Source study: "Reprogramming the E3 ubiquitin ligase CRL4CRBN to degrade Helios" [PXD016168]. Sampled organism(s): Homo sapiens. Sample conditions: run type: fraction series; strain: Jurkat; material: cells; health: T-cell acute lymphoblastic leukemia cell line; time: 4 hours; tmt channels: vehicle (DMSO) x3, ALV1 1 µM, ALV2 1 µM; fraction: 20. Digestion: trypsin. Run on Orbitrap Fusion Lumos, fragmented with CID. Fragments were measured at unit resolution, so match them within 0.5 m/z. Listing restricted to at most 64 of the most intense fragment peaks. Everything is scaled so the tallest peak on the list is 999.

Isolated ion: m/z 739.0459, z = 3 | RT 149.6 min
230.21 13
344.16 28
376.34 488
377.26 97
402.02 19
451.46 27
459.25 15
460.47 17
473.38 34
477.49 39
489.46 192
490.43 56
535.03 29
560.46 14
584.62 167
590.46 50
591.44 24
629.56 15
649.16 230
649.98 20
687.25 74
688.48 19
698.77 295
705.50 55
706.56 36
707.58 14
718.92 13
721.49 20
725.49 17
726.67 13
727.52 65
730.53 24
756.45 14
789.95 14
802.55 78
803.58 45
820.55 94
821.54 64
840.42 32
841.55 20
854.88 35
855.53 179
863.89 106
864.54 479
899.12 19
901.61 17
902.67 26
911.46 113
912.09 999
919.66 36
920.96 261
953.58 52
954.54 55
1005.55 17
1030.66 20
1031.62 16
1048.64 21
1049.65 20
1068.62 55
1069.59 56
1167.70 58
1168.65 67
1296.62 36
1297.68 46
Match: (tmt)-TAC(cam)YDIDVEVDDTLK(tmt)
Assignment confidence: 99%
Elemental formula: C90[13C]8H157N19[15N]2O34S
Calculated mass: 2214.1132 Da
Matched intensity: 46%
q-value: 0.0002
Observed mass: 2214.116 Da
Explained peaks:
376.34,y1
377.26,y1 iso1
489.46,y2
490.43,y2 iso1
535.03,b7++
584.62,b8++
590.46,y3
591.44,y3 iso1
649.16,b9++
698.77,b10++
705.50,y4
802.55,y5-H2O
820.55,y5
821.54,y5 iso1
840.42,b5
841.55,b5 iso1
863.89,b13++
902.67,y6-NH3
911.46,b14-H2O++
919.66,y6
953.58,b6
1048.64,y7
1068.62,b7
1167.70,b8
1296.62,b9